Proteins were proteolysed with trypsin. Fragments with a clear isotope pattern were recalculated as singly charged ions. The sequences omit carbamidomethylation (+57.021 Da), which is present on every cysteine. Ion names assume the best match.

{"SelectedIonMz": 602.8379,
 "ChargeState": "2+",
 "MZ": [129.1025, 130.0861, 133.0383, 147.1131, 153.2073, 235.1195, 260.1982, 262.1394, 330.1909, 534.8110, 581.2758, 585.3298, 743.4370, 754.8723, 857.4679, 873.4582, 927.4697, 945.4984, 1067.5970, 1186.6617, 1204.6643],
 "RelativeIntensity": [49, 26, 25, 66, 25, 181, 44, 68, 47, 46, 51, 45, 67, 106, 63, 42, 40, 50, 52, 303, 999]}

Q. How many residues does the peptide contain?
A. The peptide is 11 residues long.

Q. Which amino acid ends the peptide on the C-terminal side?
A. The residue is lysine (K).

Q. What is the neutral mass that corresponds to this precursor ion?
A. 1203.661 Da = 2 × (m/z − 1.00728).

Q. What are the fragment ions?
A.
m/z 147.1131: y1
m/z 260.1982: y2
m/z 743.4370: y7
m/z 857.4679: y8
m/z 1067.5970: y10
m/z 235.1195: b2
m/z 129.1025: y1-H2O
m/z 130.0861: y1-NH3
m/z 330.1909: b3-H2O
m/z 927.4697: b9-H2O
m/z 1204.6643: p

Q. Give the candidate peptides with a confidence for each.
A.
- HPLNPEGSIIK (99%)